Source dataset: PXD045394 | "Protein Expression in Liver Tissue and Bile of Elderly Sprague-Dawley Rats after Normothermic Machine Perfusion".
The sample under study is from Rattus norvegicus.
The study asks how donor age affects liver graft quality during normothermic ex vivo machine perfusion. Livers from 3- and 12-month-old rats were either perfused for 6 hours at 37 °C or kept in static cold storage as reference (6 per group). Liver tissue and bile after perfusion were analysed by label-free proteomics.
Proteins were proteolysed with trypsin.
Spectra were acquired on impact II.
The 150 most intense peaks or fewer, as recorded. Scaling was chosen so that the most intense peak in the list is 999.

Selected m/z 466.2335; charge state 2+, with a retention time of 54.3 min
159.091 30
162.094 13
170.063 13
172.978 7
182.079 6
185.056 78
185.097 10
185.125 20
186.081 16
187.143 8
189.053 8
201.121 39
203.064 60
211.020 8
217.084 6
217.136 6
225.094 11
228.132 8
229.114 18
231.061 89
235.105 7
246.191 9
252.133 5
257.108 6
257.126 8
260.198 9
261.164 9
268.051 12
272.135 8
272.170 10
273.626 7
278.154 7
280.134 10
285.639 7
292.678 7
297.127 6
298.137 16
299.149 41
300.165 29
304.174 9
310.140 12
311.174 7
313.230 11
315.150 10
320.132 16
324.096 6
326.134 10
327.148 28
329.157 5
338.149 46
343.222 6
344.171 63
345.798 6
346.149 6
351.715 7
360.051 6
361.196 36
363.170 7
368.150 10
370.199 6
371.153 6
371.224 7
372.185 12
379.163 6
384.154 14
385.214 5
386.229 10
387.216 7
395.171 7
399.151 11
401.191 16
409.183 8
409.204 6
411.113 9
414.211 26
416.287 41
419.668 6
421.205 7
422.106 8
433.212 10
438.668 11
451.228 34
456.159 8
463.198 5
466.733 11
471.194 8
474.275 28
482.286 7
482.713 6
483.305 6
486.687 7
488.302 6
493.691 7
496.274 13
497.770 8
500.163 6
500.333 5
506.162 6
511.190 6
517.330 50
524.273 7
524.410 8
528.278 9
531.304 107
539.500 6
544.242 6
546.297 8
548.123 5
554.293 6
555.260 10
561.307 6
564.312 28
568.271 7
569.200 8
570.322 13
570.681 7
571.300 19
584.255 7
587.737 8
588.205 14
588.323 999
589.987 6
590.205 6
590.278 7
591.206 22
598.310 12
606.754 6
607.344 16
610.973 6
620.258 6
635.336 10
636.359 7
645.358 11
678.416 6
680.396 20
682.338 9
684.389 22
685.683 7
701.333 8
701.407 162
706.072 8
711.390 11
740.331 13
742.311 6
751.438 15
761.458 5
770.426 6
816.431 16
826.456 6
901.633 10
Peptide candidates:
* DDIGGLWR (prob. 99%)
PTMs: none
Chemical formula: C41H62N12O13
Mass error: -3.7 ppm
Bonds covered: 6 of 7
Source protein: Flavin-containing monooxygenase 5 (Fmo5, Q8K4C0)
Position in protein: 36-43
Taxon: Rattus norvegicus
Peptide ends: one end was not made by the enzyme
Residues the ladder does not order: W7-R8
Fragment assignments: 361.196: y2 | 474.275: y3 | 531.304: y4 | 588.323: y5 | 701.407: y6 | 816.431: y7 | 231.061: b2 | 344.171: y2-NH3 | 571.300: y5-NH3 | 684.389: y6-NH3 | 326.134: b3-H2O | 203.064: a2 | 228.132: int. IGG | 414.211: int. GGLW | 159.091: W immonium